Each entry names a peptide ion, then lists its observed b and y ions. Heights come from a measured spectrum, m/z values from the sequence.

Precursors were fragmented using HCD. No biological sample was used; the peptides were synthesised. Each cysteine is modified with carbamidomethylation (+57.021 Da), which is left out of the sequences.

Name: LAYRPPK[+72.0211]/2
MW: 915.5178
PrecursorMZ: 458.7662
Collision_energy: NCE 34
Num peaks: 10
185.13 14 b2
219.13 2 y1
301.18 2 b5++
316.19 11 y2
413.24 42 y3
504.29 5 b4
569.34 15 y4
601.35 1 b5
732.40 100 y5
803.44 80 y6

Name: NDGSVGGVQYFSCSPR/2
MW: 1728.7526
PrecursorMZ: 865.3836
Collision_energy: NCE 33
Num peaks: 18
175.12 34 y1
230.08 45 b2
272.17 13 y2
287.10 10 b3
359.20 8 y3
374.13 15 b4
473.20 8 b5
519.23 3 y4
606.27 26 y5
753.33 22 y6
916.40 30 y7
1044.46 48 y8
1143.53 12 y9
1200.55 27 y10
1257.57 100 y11
1356.64 19 y12
1443.67 7 y13
1500.69 5 y14

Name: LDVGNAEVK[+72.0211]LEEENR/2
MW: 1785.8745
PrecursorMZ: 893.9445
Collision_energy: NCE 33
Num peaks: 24
175.12 11 y1
229.12 32 b2
289.16 23 y2
328.19 5 b3
385.21 4 b4
418.20 17 y3
495.25 2 y7++
499.25 5 b5
544.78 1 y8++
547.25 32 y4
570.29 11 b6
676.29 43 y5
699.33 5 b7
789.37 67 y6
798.40 2 b8
989.49 100 y7
998.52 1 b9
1088.56 78 y8
1217.60 72 y9
1288.64 46 y10
1402.68 21 y11
1459.70 42 y12
1558.77 5 y13
1673.80 3 y14

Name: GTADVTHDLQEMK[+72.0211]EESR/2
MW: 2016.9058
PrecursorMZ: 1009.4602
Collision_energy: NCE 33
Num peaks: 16
159.08 36 b2
175.12 48 y1
262.15 41 y2
345.14 79 b4
520.24 22 y4
682.32 28 b7
787.86 20 y12++
797.34 41 b8
851.39 45 y6
910.43 24 b9
980.44 33 y7
1108.49 53 y8
1167.53 35 b11
1221.58 73 y9
1336.60 100 y10
1473.66 39 y11

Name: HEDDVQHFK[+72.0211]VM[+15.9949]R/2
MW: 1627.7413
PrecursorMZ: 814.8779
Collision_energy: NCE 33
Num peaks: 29
175.12 39 y1
267.11 100 b2
322.15 7 y2
382.14 28 b3
421.22 6 y3
431.18 6 b7++
453.24 3 y6++
497.16 70 b4
566.80 3 y8++
596.23 38 b5
604.77 14 b9++
621.34 11 y4
624.31 4 y9++
654.30 7 b10++
681.83 11 y10++
724.29 41 b6
746.35 15 y11++
768.41 22 y5
861.35 21 b7
905.47 34 y6
1008.42 17 b8
1033.52 22 y7
1132.59 13 y8
1208.53 14 b9
1247.62 10 y9
1307.60 10 b10
1362.65 33 y10
1454.64 4 b11
1491.69 14 y11

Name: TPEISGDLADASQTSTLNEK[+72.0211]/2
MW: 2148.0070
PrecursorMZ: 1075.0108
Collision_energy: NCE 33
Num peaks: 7
199.11 21 b2
219.13 13 y1
348.18 11 y2
441.23 35 b4
528.27 40 b5
700.31 40 b7
813.40 100 b8

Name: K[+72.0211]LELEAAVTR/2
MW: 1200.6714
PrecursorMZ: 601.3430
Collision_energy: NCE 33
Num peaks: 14
175.12 14 y1
276.17 5 y2
314.21 19 b2
343.19 1 b5++
375.24 5 y3
443.25 24 b3
446.27 7 y4
514.29 2 b9++
517.31 22 y5
556.33 2 b4
646.35 26 y6
759.44 41 y7
888.48 100 y8
1001.56 26 y9